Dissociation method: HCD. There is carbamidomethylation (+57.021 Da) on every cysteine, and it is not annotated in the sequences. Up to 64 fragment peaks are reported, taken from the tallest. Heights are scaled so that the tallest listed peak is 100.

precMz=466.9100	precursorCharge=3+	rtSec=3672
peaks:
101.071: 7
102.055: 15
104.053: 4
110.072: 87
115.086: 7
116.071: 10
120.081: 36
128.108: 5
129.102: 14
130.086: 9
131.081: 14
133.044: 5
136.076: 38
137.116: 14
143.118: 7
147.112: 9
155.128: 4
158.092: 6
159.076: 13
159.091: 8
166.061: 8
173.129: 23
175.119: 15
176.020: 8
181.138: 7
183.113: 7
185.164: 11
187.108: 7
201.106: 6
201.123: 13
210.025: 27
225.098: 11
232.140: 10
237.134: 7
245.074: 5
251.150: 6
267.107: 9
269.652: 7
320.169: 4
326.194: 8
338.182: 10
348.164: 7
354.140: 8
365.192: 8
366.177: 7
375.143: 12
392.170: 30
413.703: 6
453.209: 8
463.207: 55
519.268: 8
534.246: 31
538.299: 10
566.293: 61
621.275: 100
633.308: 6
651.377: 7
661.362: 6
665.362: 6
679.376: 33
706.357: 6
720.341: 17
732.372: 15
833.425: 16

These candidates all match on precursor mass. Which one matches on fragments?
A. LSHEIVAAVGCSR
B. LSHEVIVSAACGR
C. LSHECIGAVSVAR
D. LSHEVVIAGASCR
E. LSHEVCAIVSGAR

B fits best.

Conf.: high, 99%
Peak annotations:
- y1, 175.119
- y2, 232.140
- y3, 392.170
- y4, 463.207
- y5, 534.246
- y6, 621.275
- y7, 720.341
- y8, 833.425
- b2, 201.123
- b3, 338.182
- b5, 566.293
- b6, 679.376
- y1-NH3, 158.092
- y3-NH3, 375.143
- b2-H2O, 183.113
- b3-H2O, 320.169
- b6-H2O, 661.362
- a2, 173.129
- a5, 538.299
- a6, 651.377
- internal-SA-CO, 131.081
- internal-SA, 159.076
- internal-VS, 187.108
- internal-SH, 225.098
- internal-HE, 267.107
- internal-HEV-H2O, 348.164
- internal-SHE, 354.140
- internal-HEV, 366.177
- internal-SHEV, 453.209
- immonium E, 102.055
- immonium H, 110.072
- immonium C(cam), 133.044